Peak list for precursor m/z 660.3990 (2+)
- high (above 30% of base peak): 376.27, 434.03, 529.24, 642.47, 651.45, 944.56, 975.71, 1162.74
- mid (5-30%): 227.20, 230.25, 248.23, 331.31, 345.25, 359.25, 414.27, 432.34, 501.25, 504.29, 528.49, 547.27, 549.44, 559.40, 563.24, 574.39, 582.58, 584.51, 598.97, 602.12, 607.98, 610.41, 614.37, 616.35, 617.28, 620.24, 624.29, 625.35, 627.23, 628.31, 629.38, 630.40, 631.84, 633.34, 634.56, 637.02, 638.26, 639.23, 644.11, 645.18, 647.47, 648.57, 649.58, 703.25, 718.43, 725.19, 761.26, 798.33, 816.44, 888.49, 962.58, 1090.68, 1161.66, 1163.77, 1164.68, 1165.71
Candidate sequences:
  (tmt)-DSK(ac)TIQK(tmt) (prob. 99%)
Precursor mass error: -2.1 ppm
Matched intensity: 36%
Source protein: AF4/FMR2 family member 4 (AFF4, Q9UHB7)
Location: 532-538
Precursor neutral mass: 1318.783 Da
Stretches of unproven order: none
Peak labels:
b1 345.25
y1-NH3 359.25
y1 376.27
b2-H2O 414.27
b2 432.34
y2 504.29
a3 574.39
b3-H2O 584.51
b3 602.12
y3 617.28
parent-H2O(2+) 651.45
b4 703.25
y4 718.43
b5-H2O 798.33
b5 816.44
y5 888.49
b6 944.56
y6 975.71

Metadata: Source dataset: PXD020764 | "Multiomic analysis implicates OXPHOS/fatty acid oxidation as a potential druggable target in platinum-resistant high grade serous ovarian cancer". Derived from Homo sapiens. Experimental condition: material: cells; health: high grade serous ovarian cancer; extract: acetyl-lysine peptide enrichment (acetylome); multiplexed conditions: cell line pairs (platinum-sensitive and resistant), carboplatin 8 h, 24 h or vehicle, plus bridge channel. Proteolysis: trypsin. MS/MS on Orbitrap Fusion, fragmentation by CID. Fragment m/z values are accurate only to about 0.5.